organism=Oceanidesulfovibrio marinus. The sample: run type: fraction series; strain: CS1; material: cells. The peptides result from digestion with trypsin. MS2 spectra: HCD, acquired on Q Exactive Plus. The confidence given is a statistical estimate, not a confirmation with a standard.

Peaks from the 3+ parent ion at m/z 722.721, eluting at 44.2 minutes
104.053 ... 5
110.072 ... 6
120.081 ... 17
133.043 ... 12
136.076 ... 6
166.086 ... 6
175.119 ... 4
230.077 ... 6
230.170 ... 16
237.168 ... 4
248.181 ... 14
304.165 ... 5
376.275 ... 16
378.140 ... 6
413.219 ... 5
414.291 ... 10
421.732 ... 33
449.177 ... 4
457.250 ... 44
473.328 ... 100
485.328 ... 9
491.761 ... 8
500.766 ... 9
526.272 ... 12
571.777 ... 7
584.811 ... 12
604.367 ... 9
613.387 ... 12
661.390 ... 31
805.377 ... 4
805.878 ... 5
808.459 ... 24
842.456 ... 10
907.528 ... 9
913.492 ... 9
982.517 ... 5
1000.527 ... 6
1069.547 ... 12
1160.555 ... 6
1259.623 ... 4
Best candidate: [TMT6plex]-AIAQNDASC[Carbamidomethyl]VVFGMPK[TMT6plex]
Est. probability: 99%
Intensity explained: 62%
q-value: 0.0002
Taxon: Oceanidesulfovibrio marinus
Measured neutral mass: 2165.141 Da
Order not shown by the fragments: A1-I2, N5-D6
Fragment ions:
mz,ion
376.275,y1
473.328,y2
237.168,y2²⁺
604.367,y3
661.390,y4
808.459,y5
907.528,y6
414.291,b2
485.328,b3
613.387,b4
842.456,b6
913.492,b7
1000.527,b8
1160.555,b9
1259.623,b10
982.517,b8-H2O
230.077,int ND
304.165,int VFG
104.053,imm(M)
120.081,imm(F)
133.043,imm(C(cam))
230.170,intact tag